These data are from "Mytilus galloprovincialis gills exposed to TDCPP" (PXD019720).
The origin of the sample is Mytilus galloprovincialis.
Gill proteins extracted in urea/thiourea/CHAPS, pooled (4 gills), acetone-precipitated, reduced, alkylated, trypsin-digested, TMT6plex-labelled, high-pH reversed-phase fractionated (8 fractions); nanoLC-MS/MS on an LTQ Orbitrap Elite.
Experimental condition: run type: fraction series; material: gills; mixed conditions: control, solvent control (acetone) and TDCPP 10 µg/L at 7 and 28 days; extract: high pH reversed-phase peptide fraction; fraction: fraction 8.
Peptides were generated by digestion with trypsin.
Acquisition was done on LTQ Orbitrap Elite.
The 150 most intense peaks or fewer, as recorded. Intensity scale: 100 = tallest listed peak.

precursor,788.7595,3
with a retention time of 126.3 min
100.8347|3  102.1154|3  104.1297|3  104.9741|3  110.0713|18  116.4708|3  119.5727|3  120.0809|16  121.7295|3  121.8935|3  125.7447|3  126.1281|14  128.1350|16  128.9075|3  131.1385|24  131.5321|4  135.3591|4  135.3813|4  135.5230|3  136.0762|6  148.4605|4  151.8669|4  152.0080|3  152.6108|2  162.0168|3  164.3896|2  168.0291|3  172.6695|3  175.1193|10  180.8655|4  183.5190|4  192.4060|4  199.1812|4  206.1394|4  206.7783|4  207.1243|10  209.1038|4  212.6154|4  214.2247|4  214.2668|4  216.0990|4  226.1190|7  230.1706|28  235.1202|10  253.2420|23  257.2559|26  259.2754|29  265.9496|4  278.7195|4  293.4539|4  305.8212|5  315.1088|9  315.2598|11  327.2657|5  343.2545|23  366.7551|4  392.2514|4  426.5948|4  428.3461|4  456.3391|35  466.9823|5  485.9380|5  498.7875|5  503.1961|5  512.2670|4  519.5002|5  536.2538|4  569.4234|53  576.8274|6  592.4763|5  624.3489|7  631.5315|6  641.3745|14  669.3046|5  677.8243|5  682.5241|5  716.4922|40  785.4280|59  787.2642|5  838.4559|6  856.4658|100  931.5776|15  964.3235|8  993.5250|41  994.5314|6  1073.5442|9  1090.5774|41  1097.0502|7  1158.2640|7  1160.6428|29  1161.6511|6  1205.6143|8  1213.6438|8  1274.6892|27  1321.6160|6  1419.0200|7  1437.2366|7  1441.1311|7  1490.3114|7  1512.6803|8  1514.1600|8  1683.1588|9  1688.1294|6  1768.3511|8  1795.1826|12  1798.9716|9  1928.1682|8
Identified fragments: [(175.1193, "y1 +R"), (641.3745, "y5"), (785.4280, "y7 +GS"), (856.4658, "y8 +A"), (993.5250, "y9 +H"), (1090.5774, "y10 +P"), (343.2545, "b1 +(tmt)-I"), (456.3391, "b2 +L"), (569.4234, "b3 +L"), (716.4922, "b4 +F"), (931.5776, "b6 +TN"), (1160.6428, "b8 +ND"), (1274.6892, "b9 +N"), (624.3489, "y5-NH3"), (838.4559, "y8-H2O"), (1073.5442, "y10-NH3"), (315.2598, "a1"), (428.3461, "a2"), (207.1243, "internal PH-CO"), (209.1038, "internal HA"), (216.0990, "internal TN"), (226.1190, "internal PQ"), (235.1202, "internal PH"), (110.0713, "immonium H"), (120.0809, "immonium F"), (230.1706, "whole tag"), (126.1281, "reporter ion"), (128.1350, "reporter ion"), (131.1385, "reporter ion"), (994.5314, "y9 13C"), (1161.6511, "b8 13C")]
Possible peptides:
1. (tmt)-ILLFTNNDNPHAGSPQLQR: 0.99
Modifications: a TMT 6/10/11-plex tag on the N-terminus; Molecular formula: C101[13C]4H167N30[15N]O31; Monoisotopic mass: 2363.2549 Da; Mass error: +0.8 ppm; Share of listed intensity explained: 60%; Cleavages seen: 12 of 18; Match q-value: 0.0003; Source protein: DNA helicase (MGAL_10B081820, A0A8B6G8E2); Location: 158-176; Precursor neutral mass: 2363.257 Da; Residues the ladder does not order: T5-N6, N7-D8, G13-S14, P15-Q18